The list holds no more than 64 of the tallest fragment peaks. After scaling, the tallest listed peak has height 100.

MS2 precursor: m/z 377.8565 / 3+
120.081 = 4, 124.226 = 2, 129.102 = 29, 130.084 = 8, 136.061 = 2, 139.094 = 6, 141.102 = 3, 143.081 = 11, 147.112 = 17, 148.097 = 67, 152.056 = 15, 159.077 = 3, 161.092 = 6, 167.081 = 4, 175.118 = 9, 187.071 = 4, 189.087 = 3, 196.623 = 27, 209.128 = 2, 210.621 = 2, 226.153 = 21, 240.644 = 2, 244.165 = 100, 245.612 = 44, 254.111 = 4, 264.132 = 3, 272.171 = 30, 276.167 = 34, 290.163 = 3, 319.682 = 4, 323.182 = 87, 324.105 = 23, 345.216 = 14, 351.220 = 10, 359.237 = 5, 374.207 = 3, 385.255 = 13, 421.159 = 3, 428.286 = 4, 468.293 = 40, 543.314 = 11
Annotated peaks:
m/z 147.112: y1
m/z 244.165: y2
m/z 428.286: y4
m/z 543.314: y5
m/z 324.105: b2
m/z 421.159: b3
m/z 129.102: y1-18
m/z 130.084: y1-17
m/z 226.153: y2-18
m/z 323.182: b3-98
m/z 210.621: b4-98^2
What it could be:
* RS[Phospho]PPADAIPK	firm
PTMs: phosphorylation on S2
Elemental formula: C46H79N14O17P
Calculated monoisotopic mass: 1130.5485 Da
Error: -0.8 ppm
Intensity explained: 45%
Bonds covered: 6 of 9
From protein: Regulator of chromosome condensation (RCC1, P18754)
Stretches of unproven order: R1-S2, P4-A5, A7-I8

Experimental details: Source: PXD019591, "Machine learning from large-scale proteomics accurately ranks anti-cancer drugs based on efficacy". Organism(s): Homo sapiens. Sample conditions: material: cancer cell line. Digestion enzyme: trypsin. The spectra were recorded on Q Exactive Plus.